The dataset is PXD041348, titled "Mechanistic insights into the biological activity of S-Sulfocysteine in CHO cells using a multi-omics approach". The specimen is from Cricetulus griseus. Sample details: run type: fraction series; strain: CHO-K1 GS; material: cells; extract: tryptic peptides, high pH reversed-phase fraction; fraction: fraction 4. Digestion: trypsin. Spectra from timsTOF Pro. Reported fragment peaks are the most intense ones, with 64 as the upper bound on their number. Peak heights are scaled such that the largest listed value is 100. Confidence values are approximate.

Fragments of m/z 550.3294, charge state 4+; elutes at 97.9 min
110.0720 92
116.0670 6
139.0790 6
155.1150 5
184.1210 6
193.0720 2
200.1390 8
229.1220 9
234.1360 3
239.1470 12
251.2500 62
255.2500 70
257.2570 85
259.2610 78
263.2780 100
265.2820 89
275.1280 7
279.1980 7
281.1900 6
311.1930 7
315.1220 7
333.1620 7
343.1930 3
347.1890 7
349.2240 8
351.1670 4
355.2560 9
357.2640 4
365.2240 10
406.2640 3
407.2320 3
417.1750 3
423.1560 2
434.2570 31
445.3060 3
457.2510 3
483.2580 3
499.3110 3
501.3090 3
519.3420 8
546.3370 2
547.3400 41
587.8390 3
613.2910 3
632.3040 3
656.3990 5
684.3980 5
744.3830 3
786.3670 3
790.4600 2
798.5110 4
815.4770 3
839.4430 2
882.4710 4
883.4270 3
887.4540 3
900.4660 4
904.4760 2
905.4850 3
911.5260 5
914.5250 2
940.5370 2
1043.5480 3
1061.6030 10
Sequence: [TMTpro]-ELHINIIPNK[TMTpro]QDR, 50%; or [TMTpro]-ELHINLIPNK[TMTpro]QDR, 50%
Leucine and isoleucine cannot be told apart here.
Assigned peaks, assuming the first:
m/z 1061.6030: y6
m/z 434.2570: b1
m/z 547.3400: b2
m/z 684.3980: b3
m/z 911.5260: b5
m/z 406.2640: a1
m/z 519.3420: a2
m/z 656.3990: a3
m/z 110.0720: imm. H